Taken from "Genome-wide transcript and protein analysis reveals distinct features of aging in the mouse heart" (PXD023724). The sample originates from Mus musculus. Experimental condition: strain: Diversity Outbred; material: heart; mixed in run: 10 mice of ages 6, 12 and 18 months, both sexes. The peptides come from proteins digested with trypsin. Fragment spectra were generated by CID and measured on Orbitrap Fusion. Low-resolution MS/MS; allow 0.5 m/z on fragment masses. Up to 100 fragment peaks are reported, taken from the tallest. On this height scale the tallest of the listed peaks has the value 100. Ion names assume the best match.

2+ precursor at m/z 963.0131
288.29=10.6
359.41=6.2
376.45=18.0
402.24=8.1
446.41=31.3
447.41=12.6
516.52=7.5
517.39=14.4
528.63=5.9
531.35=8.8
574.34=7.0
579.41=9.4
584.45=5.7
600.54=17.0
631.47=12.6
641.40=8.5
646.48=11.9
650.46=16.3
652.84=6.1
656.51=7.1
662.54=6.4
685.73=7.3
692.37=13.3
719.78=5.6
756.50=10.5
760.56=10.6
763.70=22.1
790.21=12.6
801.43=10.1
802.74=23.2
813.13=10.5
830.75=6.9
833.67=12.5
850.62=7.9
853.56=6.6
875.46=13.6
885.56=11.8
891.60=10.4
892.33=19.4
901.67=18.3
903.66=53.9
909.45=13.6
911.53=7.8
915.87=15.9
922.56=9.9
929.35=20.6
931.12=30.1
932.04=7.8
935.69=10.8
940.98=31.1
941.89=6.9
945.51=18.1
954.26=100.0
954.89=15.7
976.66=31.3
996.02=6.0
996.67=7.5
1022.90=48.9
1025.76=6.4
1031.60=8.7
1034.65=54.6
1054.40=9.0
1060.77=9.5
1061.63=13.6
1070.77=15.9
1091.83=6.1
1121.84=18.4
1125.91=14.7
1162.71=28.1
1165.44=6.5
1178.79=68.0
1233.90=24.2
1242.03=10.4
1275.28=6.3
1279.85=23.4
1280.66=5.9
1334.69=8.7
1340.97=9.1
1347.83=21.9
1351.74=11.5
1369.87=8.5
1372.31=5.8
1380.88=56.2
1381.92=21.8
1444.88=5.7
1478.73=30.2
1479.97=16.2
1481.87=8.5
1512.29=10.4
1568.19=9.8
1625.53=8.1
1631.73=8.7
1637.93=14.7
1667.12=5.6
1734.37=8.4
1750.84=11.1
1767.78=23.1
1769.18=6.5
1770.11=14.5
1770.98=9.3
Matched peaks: y1+ = 376.45; y5+ = 763.70; y7+ = 891.60; y8+ = 1022.90; y9+ = 1121.84; y10+ = 1178.79; y11+ = 1279.85; y12+ = 1380.88; y13+ = 1479.97; b2+ = 446.41; b4+ = 646.48; b7+ = 903.66; b8+ = 1034.65; b9+ = 1091.83; b10+ = 1162.71; b11+ = 1233.90; b12+ = 1347.83; b13+ = 1478.73; y1-NH3+ = 359.41; b7-H2O+ = 885.56; a3+ = 517.39; prec-H2O++ = 954.26; y11+ isotope = 1280.66; y12+ isotope = 1381.92
Peptide call: (+229.16)-DTVTTGVMGAANMAK(+229.16)
Certainty: confident, 99%
Modified residues: a TMT 6/10/11-plex tag on the N-terminus and a TMT 6/10/11-plex tag on K15
Formula: C75[13C]8H143N19[15N]2O26S2
Calculated mass: 1924.0164 Da
Precursor error: -2.4 ppm
Matched intensity: 45%
Backbone bonds with an ion: 13 of 14
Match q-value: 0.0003
Neutral mass: 1924.012 Da
Order taken from the database: D1-T2